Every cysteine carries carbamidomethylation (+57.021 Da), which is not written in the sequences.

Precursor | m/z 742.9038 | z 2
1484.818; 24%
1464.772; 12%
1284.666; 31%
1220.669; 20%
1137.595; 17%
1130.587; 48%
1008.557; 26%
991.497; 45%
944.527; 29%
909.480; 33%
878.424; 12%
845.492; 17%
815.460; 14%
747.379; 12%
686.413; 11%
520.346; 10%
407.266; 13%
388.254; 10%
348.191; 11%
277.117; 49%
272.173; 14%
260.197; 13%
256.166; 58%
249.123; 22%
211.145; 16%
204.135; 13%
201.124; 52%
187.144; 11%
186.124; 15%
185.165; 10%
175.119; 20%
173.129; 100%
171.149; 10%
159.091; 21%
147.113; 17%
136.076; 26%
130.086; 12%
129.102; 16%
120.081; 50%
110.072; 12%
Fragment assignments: y1 +K = 147.11, y2 +G = 204.14, y4 +LA = 388.25, y7 +AQV = 686.41, y8 +E = 815.46, y10 +WE = 1130.59, b3 +AAL = 256.17, y1-H2O = 129.10, y1-NH3 = 130.09, y2-H2O = 186.12, p = 1484.82, imm. W = 159.09
Peptide matches:
* AALVWEEAQVLAGK: highly likely, 90%
Modifications: none; Monoisotopic mass: 1483.8035 Da; Matched intensity: 27%; Bond coverage: 7 of 13; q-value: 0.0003; Organism: Sordaria macrospora; Observed mass: 1483.793 Da

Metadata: The specimen is from Sordaria macrospora. Sample details: material: mycelium; medium: biomalt maize medium (BMM), liquid; time: 3 days growth; extract: anti-TagRFP-T pulldown, in-gel tryptic digest. enzyme=trypsin. Instrument of acquisition: Q Exactive HF. The peak lists were processed by MaxQuant, which moves fragments of known charge to their 1+ m/z.